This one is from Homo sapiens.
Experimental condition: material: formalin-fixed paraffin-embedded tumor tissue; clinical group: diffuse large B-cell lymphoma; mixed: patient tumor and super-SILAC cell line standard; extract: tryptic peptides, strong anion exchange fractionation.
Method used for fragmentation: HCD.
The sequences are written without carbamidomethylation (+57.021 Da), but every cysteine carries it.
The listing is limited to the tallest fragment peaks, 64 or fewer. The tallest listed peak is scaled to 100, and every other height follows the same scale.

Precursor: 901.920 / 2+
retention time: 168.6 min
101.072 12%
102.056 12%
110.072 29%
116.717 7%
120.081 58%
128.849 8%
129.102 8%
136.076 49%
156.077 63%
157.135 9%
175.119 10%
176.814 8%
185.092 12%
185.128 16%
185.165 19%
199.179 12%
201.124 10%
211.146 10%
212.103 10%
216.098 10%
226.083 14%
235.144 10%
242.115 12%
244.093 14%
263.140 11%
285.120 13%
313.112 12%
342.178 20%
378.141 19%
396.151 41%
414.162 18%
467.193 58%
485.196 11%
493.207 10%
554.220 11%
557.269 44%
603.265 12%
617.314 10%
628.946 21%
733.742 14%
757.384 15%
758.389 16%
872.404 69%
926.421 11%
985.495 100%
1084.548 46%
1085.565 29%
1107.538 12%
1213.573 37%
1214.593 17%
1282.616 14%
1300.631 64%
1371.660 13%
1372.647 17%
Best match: ENSTASEVLDSLSQSVH (prob. 0.90)
Modified residues: none
Theoretical neutral mass: 1801.8330 Da
Matched intensity: 49%
Bonds covered: 10 of 16
Protein match: Ubiquitin carboxyl-terminal hydrolase 19 (USP19, O94966)
Protein positions: 706-722
Observed mass: 1801.825 Da
Explained peaks:
101.072 12% imm. Q
102.056 12% a1+
110.072 29% imm. H
116.717 7% ?
120.081 58% ?
128.849 8% ?
129.102 8% ?
136.076 49% ?
156.077 63% y1+
157.135 9% ?
175.119 10% ?
176.814 8% ?
185.092 12% ?
185.128 16% ?
185.165 19% ?
199.179 12% ?
201.124 10% internal SL
211.146 10% ?
212.103 10% ?
216.098 10% a2+
226.083 14% b2-H2O+
235.144 10% ?
242.115 12% ?
244.093 14% b2+
263.140 11% ?
285.120 13% ?
313.112 12% b3-H2O+
342.178 20% y3+
378.141 19% ?
396.151 41% ?
414.162 18% b4-H2O+
467.193 58% ?
485.196 11% b5-H2O+
493.207 10% ?
554.220 11% ?
557.269 44% y5+
603.265 12% ?
617.314 10% ?
628.946 21% ?
733.742 14% ?
757.384 15% y7+
758.389 16% ?
872.404 69% y8+
926.421 11% ?
985.495 100% y9+
1084.548 46% y10+
1085.565 29% ?
1107.538 12% ?
1213.573 37% ?
1214.593 17% ?
1282.616 14% y12-H2O+
1300.631 64% y12+
1371.660 13% y13+
1372.647 17% ?